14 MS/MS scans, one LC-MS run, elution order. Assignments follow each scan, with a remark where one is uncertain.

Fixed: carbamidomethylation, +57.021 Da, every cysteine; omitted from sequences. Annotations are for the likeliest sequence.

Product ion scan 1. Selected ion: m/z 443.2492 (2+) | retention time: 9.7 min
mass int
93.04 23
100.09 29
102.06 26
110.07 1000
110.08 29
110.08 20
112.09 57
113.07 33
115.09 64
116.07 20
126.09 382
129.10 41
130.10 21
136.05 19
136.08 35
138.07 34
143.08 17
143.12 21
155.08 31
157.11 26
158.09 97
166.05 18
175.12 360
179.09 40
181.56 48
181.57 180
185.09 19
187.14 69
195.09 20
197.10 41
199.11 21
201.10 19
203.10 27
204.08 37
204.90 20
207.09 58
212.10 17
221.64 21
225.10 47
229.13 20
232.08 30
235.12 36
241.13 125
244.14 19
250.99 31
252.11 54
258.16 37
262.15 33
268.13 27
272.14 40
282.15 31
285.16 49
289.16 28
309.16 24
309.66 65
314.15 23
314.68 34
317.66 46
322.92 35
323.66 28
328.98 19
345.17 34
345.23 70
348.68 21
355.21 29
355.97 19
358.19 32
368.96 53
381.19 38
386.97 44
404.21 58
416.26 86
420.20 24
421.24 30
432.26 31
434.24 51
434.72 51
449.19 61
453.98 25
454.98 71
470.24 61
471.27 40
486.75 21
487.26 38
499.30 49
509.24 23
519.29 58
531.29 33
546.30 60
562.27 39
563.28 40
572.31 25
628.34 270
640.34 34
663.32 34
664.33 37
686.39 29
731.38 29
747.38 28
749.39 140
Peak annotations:
175.12: y1
416.26: y3
531.29: y4
628.34: y5
314.68: y5++
258.16: b2
355.21: b3
470.24: b4
640.34: b5
157.11: y1-H2O
158.09: y1-NH3
229.13: y2-NH3
241.13: b2-NH3
434.24: precursor-H2O++
112.09: imm(R-NH3)
126.09: imm(K(ac)-NH3)
143.12: imm(K(ac))
Top hit: TRPDK[Acetyl]AR 98%
Modified residues: acetylation on K5; Calculated monoisotopic mass: 884.4828 Da; Mass error: +1.2 ppm; Bond coverage: 5 of 6

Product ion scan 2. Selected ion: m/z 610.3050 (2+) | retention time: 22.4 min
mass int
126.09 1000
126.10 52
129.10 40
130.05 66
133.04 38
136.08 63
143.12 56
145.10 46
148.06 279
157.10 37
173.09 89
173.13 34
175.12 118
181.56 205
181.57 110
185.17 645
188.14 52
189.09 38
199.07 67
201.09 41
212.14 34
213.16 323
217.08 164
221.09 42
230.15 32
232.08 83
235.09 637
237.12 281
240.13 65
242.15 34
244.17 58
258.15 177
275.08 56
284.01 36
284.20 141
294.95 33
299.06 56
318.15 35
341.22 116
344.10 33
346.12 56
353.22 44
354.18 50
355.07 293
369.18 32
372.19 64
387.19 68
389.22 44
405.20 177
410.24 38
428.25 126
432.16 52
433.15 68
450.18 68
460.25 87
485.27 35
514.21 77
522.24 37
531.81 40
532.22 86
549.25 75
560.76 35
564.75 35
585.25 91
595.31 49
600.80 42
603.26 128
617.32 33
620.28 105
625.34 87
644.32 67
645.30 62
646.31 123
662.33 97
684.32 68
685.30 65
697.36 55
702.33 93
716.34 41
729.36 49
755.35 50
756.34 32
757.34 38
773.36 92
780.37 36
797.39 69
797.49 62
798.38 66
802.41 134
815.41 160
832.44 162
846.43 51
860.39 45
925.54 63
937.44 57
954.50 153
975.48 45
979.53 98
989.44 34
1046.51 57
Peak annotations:
148.06: y1
235.09: y2
405.20: y3
662.33: y5
213.16: b2
284.20: b3
645.30: b6
815.41: b7
130.05: y1-H2O
217.08: y2-H2O
387.19: y3-H2O
644.32: y5-H2O
989.44: y8-H2O
797.39: b7-H2O
798.38: b7-NH3
185.17: a2
346.12: int. ACN
354.18: int. NSK[Acetyl]-H2O
372.19: int. NSK[Acetyl]
410.24: int. SK[Acetyl]K[Acetyl]-H2O
428.25: int. SK[Acetyl]K[Acetyl]
433.15: int. ACNS
532.22: int. CNSK[Acetyl]
126.09: imm(K(ac)-NH3)
133.04: imm(C(cam))
143.12: imm(K(ac))
Top hit: IVACNSK[Acetyl]K[Acetyl]SE 90%
Modified residues: acetylation on K7 and acetylation on K8; Calculated monoisotopic mass: 1218.5914 Da; Mass error: +3.3 ppm; Bond coverage: 7 of 9; Protein match: Transcription initiation factor IIA subunit 2 (TOA2, P32774); Taxon: Saccharomyces cerevisiae

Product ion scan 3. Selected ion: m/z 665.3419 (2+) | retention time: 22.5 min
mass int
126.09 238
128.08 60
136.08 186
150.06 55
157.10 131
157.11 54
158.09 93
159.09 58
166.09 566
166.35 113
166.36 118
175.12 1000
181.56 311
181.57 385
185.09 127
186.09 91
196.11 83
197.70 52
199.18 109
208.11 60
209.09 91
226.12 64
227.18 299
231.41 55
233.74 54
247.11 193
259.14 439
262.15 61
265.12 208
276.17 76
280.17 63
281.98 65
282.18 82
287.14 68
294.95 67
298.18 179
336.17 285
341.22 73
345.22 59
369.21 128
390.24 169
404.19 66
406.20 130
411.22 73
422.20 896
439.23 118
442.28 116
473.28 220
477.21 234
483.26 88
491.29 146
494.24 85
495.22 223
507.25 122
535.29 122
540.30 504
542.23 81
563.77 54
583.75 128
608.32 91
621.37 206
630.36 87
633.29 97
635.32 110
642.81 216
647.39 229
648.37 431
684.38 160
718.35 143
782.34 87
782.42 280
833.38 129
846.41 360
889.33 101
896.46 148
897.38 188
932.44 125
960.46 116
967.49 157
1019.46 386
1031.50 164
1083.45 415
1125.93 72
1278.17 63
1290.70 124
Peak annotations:
175.12: y1
345.22: y2
846.41: y6
960.46: y7
1031.50: y8
185.09: b2
298.18: b3
369.21: b4
483.26: b5
157.11: y1-H2O
158.09: y1-NH3
782.42: y6-CH4SO
896.46: y7-CH4SO
967.49: y8-CH4SO
507.25: y8-H2O++
280.17: b3-H2O
157.10: a2
341.22: a4
126.09: imm(K(ac)-NH3)
Top hit: SPLANPM[Oxidation]QEK[Acetyl]R at M+1 98%
Modified residues: oxidation on M7 and acetylation on K10; Calculated monoisotopic mass: 1327.6554 Da; Bond coverage: 6 of 10; Protein match: Protein transport protein SEC9 (SEC9, P40357); Taxon: Saccharomyces cerevisiae

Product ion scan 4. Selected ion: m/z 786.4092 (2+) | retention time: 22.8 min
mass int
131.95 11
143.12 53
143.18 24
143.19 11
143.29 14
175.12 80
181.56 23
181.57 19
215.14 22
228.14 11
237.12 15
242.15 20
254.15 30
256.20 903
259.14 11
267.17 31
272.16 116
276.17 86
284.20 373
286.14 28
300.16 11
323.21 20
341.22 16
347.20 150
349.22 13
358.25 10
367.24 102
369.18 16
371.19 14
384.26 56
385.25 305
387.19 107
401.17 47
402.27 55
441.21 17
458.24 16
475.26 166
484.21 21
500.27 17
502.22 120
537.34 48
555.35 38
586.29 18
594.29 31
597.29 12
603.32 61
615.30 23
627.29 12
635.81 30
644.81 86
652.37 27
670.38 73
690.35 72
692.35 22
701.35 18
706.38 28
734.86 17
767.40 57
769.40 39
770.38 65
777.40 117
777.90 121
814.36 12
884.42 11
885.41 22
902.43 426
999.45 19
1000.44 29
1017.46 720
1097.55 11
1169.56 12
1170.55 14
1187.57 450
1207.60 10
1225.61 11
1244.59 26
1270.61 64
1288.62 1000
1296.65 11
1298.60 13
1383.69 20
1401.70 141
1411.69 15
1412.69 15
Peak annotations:
175.12: y1
276.17: y2
347.20: y3
475.26: y4
603.32: y5
690.35: y6
902.43: y8
1017.46: y9
1187.57: y10
594.29: y10++
1288.62: y11
644.81: y11++
1401.70: y12
701.35: y12++
284.20: b2
385.25: b3
555.35: b4
670.38: b5
1097.55: b9
1225.61: b10
1296.65: b11
259.14: y2-NH3
458.24: y4-NH3
586.29: y5-NH3
769.40: y7-H2O
770.38: y7-NH3
884.42: y8-H2O
885.41: y8-NH3
999.45: y9-H2O
1000.44: y9-NH3
1169.56: y10-H2O
1170.55: y10-NH3
1270.61: y11-H2O
635.81: y11-H2O++
1383.69: y12-H2O
692.35: y12-H2O++
267.17: b2-NH3
367.24: b3-H2O
537.34: b4-H2O
652.37: b5-H2O
767.40: b6-H2O
1207.60: b10-H2O
143.12: a1
256.20: a2
777.40: precursor-H2O++
215.14: int. LT
254.15: int. TK[Acetyl]-H2O
272.16: int. TK[Acetyl]
286.14: int. K[Acetyl]D
369.18: int. TK[Acetyl]D-H2O
387.19: int. TK[Acetyl]D
401.17: int. K[Acetyl]DD
441.21: int. PSQQ
500.27: int. LTK[Acetyl]D
502.22: int. TK[Acetyl]DD
777.90: precursor-H2O++ iso1
Top hit: K[Acetyl]LTK[Acetyl]DDPSQQATR 90%
Modified residues: acetylation on K1 and acetylation on K4; Calculated monoisotopic mass: 1570.7951 Da; Mass error: +5.6 ppm; Bond coverage: 11 of 12

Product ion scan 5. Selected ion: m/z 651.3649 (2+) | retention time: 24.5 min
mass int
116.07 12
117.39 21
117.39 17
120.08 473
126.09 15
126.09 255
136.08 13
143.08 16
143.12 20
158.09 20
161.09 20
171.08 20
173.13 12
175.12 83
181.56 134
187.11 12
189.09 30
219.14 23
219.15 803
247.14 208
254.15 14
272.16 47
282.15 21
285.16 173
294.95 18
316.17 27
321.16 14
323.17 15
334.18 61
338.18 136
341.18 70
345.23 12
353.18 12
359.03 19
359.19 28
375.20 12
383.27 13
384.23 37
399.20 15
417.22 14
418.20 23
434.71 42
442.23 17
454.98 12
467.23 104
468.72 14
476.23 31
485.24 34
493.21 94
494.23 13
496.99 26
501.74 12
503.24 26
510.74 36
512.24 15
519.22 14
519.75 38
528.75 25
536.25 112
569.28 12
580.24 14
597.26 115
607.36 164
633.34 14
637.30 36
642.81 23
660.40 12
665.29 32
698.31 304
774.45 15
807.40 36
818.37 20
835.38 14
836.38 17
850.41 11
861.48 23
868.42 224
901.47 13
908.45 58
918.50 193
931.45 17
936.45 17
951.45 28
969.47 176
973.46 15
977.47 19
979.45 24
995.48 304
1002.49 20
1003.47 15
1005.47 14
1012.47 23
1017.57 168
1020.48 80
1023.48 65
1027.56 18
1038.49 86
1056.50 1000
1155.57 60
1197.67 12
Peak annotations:
175.12: y1
345.23: y2
774.45: y6
861.48: y7
918.50: y8
1017.57: y9
285.16: b2
384.23: b3
158.09: y1-NH3
901.47: y8-NH3
126.09: imm(K(ac)-NH3)
143.12: imm(K(ac))
Top hit: NK[Acetyl]VGSNTTLK[Acetyl]R 40% or another sequence or form 60%

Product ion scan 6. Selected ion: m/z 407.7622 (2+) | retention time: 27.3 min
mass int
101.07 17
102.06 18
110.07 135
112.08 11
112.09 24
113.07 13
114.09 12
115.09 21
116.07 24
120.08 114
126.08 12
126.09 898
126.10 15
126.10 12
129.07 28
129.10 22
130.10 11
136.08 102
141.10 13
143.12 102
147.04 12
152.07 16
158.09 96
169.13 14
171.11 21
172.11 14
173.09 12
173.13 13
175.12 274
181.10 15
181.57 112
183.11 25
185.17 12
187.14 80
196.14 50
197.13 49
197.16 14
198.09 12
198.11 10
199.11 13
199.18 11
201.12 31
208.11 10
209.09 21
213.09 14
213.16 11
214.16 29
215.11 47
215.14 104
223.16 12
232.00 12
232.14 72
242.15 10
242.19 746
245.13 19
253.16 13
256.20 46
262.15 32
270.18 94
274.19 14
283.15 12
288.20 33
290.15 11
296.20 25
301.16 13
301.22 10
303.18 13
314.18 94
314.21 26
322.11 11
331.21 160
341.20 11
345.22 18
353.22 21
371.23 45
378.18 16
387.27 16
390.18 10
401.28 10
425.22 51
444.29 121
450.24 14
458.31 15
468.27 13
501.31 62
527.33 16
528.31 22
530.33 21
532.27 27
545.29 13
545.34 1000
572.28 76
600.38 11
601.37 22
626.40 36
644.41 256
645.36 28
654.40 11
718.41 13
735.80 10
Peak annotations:
175.12: y1
232.14: y2
331.21: y3
444.29: y4
545.34: y5
644.41: y6
270.18: b2
371.23: b3
158.09: y1-NH3
215.11: y2-NH3
314.18: y3-NH3
527.33: y5-H2O
528.31: y5-NH3
626.40: y6-H2O
253.16: b2-NH3
353.22: b3-H2O
143.12: a1
242.19: a2
173.13: int. VT-CO
183.11: int. VT-H2O
185.17: int. IV-CO
187.14: int. TI-CO
197.13: int. TI-H2O
201.12: int. VT
213.16: int. IV
215.14: int. TI
296.20: int. VTI-H2O
314.21: int. VTI
112.09: imm(R-NH3)
126.09: imm(K(ac)-NH3)
Top hit: K[Acetyl]VTIVGR 90%
Modified residues: acetylation on K1; Calculated monoisotopic mass: 813.5072 Da; Mass error: +3.2 ppm; Bond coverage: 6 of 6; Protein match: Homoserine dehydrogenase (HOM6, P31116); Taxon: Saccharomyces cerevisiae

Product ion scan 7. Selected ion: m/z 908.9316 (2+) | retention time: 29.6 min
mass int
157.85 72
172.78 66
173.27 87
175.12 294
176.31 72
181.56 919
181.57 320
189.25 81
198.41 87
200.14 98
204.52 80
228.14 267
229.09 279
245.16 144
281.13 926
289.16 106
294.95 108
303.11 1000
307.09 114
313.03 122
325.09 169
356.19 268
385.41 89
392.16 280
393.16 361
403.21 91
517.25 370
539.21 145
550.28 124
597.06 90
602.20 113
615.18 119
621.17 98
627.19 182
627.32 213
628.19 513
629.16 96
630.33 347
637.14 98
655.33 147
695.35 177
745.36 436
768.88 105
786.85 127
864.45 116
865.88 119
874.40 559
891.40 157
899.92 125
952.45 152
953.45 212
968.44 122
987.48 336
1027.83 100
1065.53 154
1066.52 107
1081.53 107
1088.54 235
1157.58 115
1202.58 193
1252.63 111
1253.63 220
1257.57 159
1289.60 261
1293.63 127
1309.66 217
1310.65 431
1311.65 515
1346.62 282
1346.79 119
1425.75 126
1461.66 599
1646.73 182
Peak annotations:
175.12: y1
289.16: y2
403.21: y3
517.25: y4
630.33: y5
745.36: y6
874.40: y7
987.48: y8
1088.54: y9
1202.58: y10
1289.60: y11
1346.62: y12
1461.66: y13
1646.73: y15
228.14: b2
356.19: b3
786.85: y14-NH3++
200.14: a2
899.92: precursor-H2O++
Top hit: K[Acetyl]GQN[Deamidated]GSNTIEDINNNR 90%
Modified residues: acetylation on K1 and deamidation on N4; Calculated monoisotopic mass: 1815.8347 Da; Mass error: +7.7 ppm; Bond coverage: 15 of 15; Protein match: Tyrosine-protein phosphatase CDC14 (CDC14, Q00684); Taxon: Saccharomyces cerevisiae

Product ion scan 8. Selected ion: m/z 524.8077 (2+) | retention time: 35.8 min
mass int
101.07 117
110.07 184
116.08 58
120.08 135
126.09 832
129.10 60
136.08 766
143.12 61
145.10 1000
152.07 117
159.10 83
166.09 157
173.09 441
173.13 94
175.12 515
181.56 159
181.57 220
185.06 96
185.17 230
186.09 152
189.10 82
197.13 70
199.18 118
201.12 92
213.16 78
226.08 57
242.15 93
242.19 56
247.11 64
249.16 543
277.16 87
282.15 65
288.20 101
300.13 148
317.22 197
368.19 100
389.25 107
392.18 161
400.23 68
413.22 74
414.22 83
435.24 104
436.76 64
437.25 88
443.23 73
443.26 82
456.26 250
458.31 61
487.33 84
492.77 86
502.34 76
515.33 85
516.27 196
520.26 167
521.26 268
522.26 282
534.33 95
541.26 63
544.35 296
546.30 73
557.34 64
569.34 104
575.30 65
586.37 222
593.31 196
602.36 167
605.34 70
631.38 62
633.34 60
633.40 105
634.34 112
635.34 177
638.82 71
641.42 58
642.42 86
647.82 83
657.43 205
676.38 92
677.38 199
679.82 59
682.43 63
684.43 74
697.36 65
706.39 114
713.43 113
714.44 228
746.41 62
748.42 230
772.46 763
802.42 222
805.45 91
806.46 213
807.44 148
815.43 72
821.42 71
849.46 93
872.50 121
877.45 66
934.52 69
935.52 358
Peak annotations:
317.22: y2
487.33: y3
544.35: y4
657.43: y5
772.46: y6
935.52: y7
277.16: b2
392.18: b3
129.10: y1-H2O
249.16: a2
126.09: imm(K(ac)-NH3)
136.08: imm(Y)
143.12: imm(K(ac))
Top hit: IYDLGK[Acetyl]K[Acetyl]K 85% or IYDLGK[Acetyl]KK[Acetyl] 5%
Modified residues: acetylation on K6 and acetylation on K7; Calculated monoisotopic mass: 1047.5964 Da; Mass error: +4.2 ppm; Bond coverage: 6 of 7; Protein match: Large ribosomal subunit protein uL16 (RPL10, P41805); Taxon: Saccharomyces cerevisiae

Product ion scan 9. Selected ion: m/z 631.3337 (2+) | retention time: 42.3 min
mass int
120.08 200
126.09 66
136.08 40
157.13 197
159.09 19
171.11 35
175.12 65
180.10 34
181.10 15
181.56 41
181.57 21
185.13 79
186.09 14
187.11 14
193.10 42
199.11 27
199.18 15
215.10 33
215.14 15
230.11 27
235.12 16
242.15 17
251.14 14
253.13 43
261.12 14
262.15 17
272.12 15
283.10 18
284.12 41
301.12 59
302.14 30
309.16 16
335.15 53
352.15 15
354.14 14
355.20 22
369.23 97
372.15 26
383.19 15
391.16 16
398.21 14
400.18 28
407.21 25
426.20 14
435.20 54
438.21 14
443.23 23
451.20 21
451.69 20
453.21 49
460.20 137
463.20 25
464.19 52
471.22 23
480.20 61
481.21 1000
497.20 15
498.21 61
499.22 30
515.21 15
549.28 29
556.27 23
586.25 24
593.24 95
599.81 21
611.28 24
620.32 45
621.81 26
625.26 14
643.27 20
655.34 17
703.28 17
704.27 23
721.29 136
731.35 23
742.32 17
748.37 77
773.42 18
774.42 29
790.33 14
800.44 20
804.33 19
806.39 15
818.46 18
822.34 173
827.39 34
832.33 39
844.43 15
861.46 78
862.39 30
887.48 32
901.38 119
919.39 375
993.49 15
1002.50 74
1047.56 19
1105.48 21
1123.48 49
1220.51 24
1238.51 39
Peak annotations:
230.11: y2
549.28: y4
620.32: y5
748.37: y6
861.46: y7
1047.56: y9
215.10: b2
302.14: b3
731.35: y6-NH3
844.43: y7-NH3
284.12: b3-H2O
383.19: b4-H2O
187.11: a2
136.08: imm(Y)
Top hit: VDSVLQAYRPN 90%
Modified residues: none; Calculated monoisotopic mass: 1260.6463 Da; Mass error: +5.2 ppm; Bond coverage: 7 of 10; Protein match: Inner nuclear membrane protein HEH2 (HEH2, Q03281); Taxon: Saccharomyces cerevisiae

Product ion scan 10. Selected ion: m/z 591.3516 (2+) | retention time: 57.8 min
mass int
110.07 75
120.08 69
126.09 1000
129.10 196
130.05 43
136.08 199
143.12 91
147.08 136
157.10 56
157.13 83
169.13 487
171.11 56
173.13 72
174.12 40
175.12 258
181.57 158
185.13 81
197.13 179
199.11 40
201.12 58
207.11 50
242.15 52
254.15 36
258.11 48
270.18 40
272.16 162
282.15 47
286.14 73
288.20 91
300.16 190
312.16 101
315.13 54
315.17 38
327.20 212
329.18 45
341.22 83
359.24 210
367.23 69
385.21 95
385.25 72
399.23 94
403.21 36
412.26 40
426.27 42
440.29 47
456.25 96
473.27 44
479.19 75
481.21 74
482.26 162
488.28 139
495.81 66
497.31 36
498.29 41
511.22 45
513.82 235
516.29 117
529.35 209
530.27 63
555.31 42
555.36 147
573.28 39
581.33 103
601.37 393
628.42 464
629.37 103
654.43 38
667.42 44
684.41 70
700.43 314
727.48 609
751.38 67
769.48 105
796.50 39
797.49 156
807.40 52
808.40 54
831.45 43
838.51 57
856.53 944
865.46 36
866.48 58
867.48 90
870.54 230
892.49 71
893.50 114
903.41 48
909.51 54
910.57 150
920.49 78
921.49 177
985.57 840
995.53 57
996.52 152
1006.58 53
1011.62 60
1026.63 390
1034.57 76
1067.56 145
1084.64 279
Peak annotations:
175.12: y1
288.20: y2
359.24: y3
488.28: y4
601.37: y5
700.43: y6
870.54: y7
985.57: y8
1084.64: y9
197.13: b2
312.16: b3
482.26: b4
581.33: b5
169.13: a2
385.21: int. VDK[Acetyl]
498.29: int. DK[Acetyl]VI
126.09: imm(K(ac)-NH3)
143.12: imm(K(ac))
Top hit: PVDK[Acetyl]VIEALR 99%
Modified residues: acetylation on K4; Calculated monoisotopic mass: 1180.6816 Da; Mass error: +6.0 ppm; Bond coverage: 9 of 9; Protein match: La protein homolog (LHP1, P33399); Taxon: Saccharomyces cerevisiae

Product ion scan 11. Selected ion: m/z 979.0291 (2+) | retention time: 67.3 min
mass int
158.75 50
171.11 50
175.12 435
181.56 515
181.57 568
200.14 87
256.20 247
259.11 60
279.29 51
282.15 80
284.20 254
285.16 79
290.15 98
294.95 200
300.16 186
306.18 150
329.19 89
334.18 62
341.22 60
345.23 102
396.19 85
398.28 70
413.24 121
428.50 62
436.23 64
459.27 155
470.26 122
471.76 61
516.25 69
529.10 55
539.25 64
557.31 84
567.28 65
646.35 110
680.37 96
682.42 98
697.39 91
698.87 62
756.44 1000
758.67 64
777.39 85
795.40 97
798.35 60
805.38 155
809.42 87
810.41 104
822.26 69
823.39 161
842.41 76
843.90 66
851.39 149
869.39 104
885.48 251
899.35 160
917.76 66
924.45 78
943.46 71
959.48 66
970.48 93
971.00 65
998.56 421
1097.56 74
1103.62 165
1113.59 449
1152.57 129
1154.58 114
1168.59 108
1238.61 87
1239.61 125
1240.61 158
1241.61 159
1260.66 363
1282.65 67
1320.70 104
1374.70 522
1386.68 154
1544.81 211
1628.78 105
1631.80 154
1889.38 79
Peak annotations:
175.12: y1
345.23: y2
459.27: y3
756.44: y6
885.48: y7
998.56: y8
1113.59: y9
1260.66: y10
1374.70: y11
1544.81: y12
171.11: b2
284.20: b3
413.24: b4
697.39: b6
959.48: b8
680.37: b6-NH3
256.20: a3
282.15: int. EK[Acetyl]-H2O
285.16: int. K[Acetyl]N
300.16: int. EK[Acetyl]
470.26: int. GIEK[Acetyl]
Top hit: IGIEK[Acetyl]NFDLEPTVNK[Acetyl]R 90%
Modified residues: acetylation on K5 and acetylation on K15; Calculated monoisotopic mass: 1956.0316 Da; Mass error: +6.1 ppm; Bond coverage: 12 of 15; Protein match: SAGA complex/NuA4 acetyltransferase complex subunit TRA1 (TRA1, P38811); Taxon: Saccharomyces cerevisiae

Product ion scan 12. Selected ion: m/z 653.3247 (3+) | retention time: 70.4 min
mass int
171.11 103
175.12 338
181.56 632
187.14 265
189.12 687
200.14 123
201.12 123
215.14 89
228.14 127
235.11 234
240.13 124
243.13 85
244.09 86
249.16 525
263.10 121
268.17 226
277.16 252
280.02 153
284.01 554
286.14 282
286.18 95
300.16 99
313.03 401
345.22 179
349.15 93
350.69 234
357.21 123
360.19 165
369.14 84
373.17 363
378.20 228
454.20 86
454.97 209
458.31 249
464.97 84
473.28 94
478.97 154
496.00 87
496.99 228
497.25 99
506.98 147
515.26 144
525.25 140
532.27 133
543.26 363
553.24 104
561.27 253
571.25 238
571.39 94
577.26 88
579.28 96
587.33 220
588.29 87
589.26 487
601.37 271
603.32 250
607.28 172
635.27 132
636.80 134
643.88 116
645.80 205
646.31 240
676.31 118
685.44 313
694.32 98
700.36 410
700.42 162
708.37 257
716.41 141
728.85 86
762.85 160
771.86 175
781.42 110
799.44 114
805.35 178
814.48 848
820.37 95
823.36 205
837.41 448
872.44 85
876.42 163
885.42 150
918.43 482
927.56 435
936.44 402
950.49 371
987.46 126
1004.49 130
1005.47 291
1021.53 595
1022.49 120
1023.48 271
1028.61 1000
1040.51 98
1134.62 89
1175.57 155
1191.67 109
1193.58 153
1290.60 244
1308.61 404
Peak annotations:
189.12: y2
694.32: b5
823.36: b6
936.44: b7
1023.48: b8
1193.58: b9
1308.61: b10
771.86: b12++
885.42: b14++
171.11: y2-H2O
369.14: b3-H2O
676.31: b5-H2O
805.35: b6-H2O
918.43: b7-H2O
1005.47: b8-H2O
1175.57: b9-H2O
588.29: b9-H2O++
1290.60: b10-H2O
645.80: b10-H2O++
762.85: b12-H2O++
820.37: b13-NH3++
876.42: b14-H2O++
349.15: int. FSN
373.17: int. SK[Acetyl]D
646.31: b10-H2O++ iso1
Top hit: EEQK[Acetyl]HELSK[Acetyl]DFSNLGI 90%
Modified residues: acetylation on K4 and acetylation on K9; Calculated monoisotopic mass: 1956.9429 Da; Mass error: +4.8 ppm; Bond coverage: 8 of 15; Protein match: ATP-dependent helicase NAM7 (NAM7, P30771); Taxon: Saccharomyces cerevisiae

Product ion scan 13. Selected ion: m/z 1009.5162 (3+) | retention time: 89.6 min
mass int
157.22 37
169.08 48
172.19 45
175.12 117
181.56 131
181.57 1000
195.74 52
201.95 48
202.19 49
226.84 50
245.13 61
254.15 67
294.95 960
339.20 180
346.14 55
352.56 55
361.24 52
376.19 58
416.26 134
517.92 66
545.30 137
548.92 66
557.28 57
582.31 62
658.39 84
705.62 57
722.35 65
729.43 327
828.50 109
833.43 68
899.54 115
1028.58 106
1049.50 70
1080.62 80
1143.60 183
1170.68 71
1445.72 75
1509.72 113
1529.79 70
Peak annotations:
175.12: y1
416.26: y3
545.30: y4
658.39: y5
729.43: y6
828.50: y7
899.54: y8
1028.58: y9
1143.60: y10
1529.79: y13
376.19: b3
339.20: int. PLQ
Top hit: IFDTFPLQTYAAQTDK[Acetyl]DEAVALEIQR at M+1 90%
Modified residues: acetylation on K16; Calculated monoisotopic mass: 3024.5080 Da; Bond coverage: 11 of 25; Protein match: Sorting assembly machinery 35 kDa subunit (SAM35, P14693); Taxon: Saccharomyces cerevisiae

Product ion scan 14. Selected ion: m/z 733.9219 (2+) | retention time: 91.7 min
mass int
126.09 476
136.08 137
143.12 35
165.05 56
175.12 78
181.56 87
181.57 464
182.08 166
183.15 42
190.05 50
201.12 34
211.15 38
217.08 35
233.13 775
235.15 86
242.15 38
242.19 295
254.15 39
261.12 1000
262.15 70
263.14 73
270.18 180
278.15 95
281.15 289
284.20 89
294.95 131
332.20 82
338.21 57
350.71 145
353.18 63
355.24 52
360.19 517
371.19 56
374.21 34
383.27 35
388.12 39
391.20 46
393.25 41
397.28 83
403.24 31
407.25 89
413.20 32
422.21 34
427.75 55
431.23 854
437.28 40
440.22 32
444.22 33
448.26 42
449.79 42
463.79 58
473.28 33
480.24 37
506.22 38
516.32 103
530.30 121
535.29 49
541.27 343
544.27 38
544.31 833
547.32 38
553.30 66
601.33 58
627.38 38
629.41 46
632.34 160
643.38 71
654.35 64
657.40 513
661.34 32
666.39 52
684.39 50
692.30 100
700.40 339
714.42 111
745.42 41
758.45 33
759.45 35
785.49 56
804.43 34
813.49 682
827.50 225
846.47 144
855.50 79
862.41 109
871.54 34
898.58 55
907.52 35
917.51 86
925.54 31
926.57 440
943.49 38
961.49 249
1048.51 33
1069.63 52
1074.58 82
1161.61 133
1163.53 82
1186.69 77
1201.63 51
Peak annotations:
182.08: y1
281.15: y2
444.22: y3
541.27: y4
654.35: y5
270.18: b2
530.30: b4
700.40: b5
350.71: b5++
813.49: b6
407.25: b6++
926.57: b7
463.79: b7++
1186.69: b9
643.38: b10++
263.14: y2-H2O
143.12: a1
242.19: a2
785.49: a6
898.58: a7
360.19: int. VPY
374.21: int. IPY
397.28: int. K[Acetyl]II
431.23: int. PYK[Acetyl]
473.28: int. IPYV
544.31: int. PYK[Acetyl]I
657.40: int. PYK[Acetyl]II
126.09: imm(K(ac)-NH3)
136.08: imm(Y)
Top hit: K[Acetyl]VPYK[Acetyl]IIPYVY 90%
Modified residues: acetylation on K1 and acetylation on K5; Calculated monoisotopic mass: 1465.8221 Da; Mass error: +4.9 ppm; Bond coverage: 8 of 10; Protein match: Delta(14)-sterol reductase ERG24 (ERG24, P32462); Taxon: Saccharomyces cerevisiae

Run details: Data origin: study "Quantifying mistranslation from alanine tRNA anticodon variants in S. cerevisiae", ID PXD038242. Taxon: Saccharomyces cerevisiae. The study measures how much alanine is wrongly incorporated into yeast proteins when cells express one of 57 alanine tRNAs with altered anticodons. Each strain carries a single-copy plasmid with one tRNA variant under doxycycline induction, and the proteome is analysed by LC-MS/MS to detect substitutions of the codon-specified amino acid by alanine. Conditions of this sample: material: cells; medium: medium lacking leucine and uracil. Digested with trypsin. Spectra were acquired by HCD fragmentation; the instrument was Orbitrap Eclipse.